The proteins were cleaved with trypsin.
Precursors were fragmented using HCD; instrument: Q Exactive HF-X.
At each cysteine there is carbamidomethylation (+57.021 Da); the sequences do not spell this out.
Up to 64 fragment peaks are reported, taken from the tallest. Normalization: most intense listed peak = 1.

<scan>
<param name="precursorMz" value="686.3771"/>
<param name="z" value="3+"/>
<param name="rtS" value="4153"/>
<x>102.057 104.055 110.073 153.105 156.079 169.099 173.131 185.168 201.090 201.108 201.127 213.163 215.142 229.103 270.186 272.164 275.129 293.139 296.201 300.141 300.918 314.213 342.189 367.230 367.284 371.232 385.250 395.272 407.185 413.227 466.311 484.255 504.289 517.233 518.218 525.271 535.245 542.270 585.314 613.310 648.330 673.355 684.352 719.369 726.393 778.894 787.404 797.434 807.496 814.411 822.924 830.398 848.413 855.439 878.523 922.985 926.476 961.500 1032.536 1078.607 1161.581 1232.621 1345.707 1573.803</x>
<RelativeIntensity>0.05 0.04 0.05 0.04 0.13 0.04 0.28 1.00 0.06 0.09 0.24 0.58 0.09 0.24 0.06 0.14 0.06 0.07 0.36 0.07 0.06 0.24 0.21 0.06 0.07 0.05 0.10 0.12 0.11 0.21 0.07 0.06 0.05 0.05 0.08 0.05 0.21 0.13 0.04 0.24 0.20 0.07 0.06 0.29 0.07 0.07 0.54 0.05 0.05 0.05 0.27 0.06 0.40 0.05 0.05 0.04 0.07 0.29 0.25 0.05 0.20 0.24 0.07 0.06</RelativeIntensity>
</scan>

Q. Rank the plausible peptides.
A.
* VLTVAPMLAEAIEAIQNHH | confident, 99%

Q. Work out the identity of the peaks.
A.
m/z 185.168: a(2)
m/z 213.163: b(2)
m/z 787.404: y(14)++
m/z 848.413: y(7)
m/z 296.201: b(3)-H2O
m/z 719.369: y(6)
m/z 961.500: y(8)
m/z 173.131: int. TV-CO
m/z 822.924: y(15)++
m/z 1032.536: y(9)
m/z 314.213: b(3)
m/z 613.310: int. PMLAEA
m/z 201.127: int. TV
m/z 229.103: int. PM
m/z 1232.621: y(11)
m/z 535.245: y(4)
m/z 342.189: int. PML
m/z 413.227: int. APML
m/z 1161.581: y(10)
m/z 648.330: y(5)
m/z 272.164: int. TVA
m/z 542.270: int. PMLAE
m/z 156.079: y(1)
m/z 395.272: b(4)-H2O
m/z 407.185: y(3)
m/z 385.250: int. LTVA
m/z 215.142: int. LT
m/z 201.108: int. PM-CO
m/z 518.218: y(4)-NH3
m/z 673.355: y(12)++
m/z 300.141: int. APM
m/z 466.311: b(5)-H2O
m/z 778.894: y(14)-NH3++
m/z 1345.707: y(12)
m/z 293.139: y(2)
m/z 275.129: y(2)-H2O
m/z 830.398: y(7)-H2O
m/z 201.090: int. AE
m/z 1573.803: y(14)
m/z 110.073: imm H
m/z 102.057: imm E
m/z 807.496: b(8)-H2O
m/z 1078.607: b(11)-H2O
m/z 517.233: y(4)-H2O
m/z 878.523: b(9)-H2O
m/z 814.411: y(15)-NH3++
m/z 922.985: y(17)++
m/z 169.099: int. AP
m/z 104.055: imm M